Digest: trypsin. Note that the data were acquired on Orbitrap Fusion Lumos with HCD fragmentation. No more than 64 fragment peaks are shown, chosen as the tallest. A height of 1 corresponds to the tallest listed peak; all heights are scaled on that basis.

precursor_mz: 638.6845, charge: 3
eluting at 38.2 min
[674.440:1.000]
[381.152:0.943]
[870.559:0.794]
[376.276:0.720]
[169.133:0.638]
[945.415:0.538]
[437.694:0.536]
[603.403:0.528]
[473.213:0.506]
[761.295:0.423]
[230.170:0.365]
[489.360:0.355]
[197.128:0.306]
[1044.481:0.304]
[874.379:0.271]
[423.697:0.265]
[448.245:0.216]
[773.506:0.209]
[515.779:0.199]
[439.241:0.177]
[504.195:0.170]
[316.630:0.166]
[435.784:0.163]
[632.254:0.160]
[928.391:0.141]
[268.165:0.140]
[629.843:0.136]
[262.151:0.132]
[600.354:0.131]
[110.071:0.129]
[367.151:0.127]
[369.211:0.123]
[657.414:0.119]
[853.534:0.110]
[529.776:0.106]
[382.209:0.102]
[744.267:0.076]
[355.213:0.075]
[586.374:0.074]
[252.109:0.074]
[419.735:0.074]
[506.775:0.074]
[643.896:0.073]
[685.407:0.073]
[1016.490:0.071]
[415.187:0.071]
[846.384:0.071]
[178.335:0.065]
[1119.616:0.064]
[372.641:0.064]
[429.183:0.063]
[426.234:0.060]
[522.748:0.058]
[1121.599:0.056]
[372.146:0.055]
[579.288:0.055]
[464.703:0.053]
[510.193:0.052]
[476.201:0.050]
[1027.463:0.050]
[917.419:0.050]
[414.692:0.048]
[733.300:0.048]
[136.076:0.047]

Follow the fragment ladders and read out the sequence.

Neutral precursor mass: 1913.032 Da, from m/z 638.6845 at charge 3+.

y series, read from the C-terminus, starting from water plus a proton (19.018):
y1 376.276: +357.258 = K(+229.16)
y2 489.360: +113.084 = L/I
y3 603.403: +114.043 = N
y4 674.440: +71.037 = A
y5 773.506: +99.066 = V
y6 870.559: +97.053 = P
Taking the last y ion from MH+ leaves 1043.48 = unidentified residues

b series, read from the N-terminus, starting from a proton (1.007):
b2 252.109: +251.102 = possibly H + N (order not shown)
b4 504.195: +252.086 = possibly D + H (order not shown)
b5 632.254: +128.059 = Q
b6 761.295: +129.041 = E
b7 874.379: +113.084 = L/I
b8 945.415: +71.036 = A
b9 1044.481: +99.066 = V

So far the sequence reads {251.102}{252.086}QELAVPVANLK(+229.16), with masses in place of the unread parts. L is written for L/I.

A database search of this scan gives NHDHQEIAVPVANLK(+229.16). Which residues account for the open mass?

251.102: NH, 251.102 by calculation
252.086: DH, 252.086 by calculation
Its calculated mass is 1913.032 Da, and the precursor gives 1913.032.

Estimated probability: 0.99
Fragment annotation:
110.071  Imm-H
169.133  int VP-28
197.128  int VP
230.170  tag ion
252.109  b(2)
268.165  int AVP
316.630  b(5)^2
372.146  b(6)-18^2
372.641  b(6)-17^2
376.276  y(1)
381.152  b(6)^2
382.209  int PVAN
429.183  b(7)-17^2
435.784  y(6)^2
437.694  b(7)^2
464.703  b(8)-17^2
473.213  b(8)^2
476.201  a(4)
489.360  y(2)
504.195  b(4)
510.193  int DHQE
522.748  b(9)^2
586.374  y(3)-17
603.403  y(3)
632.254  b(5)
657.414  y(4)-17
674.440  y(4)
733.300  a(6)
744.267  b(6)-17
761.295  b(6)
773.506  y(5)
846.384  a(7)
853.534  y(6)-17
870.559  y(6)
874.379  b(7)
917.419  a(8)
928.391  b(8)-17
945.415  b(8)
1016.490  a(9)
1027.463  b(9)-17
1044.481  b(9)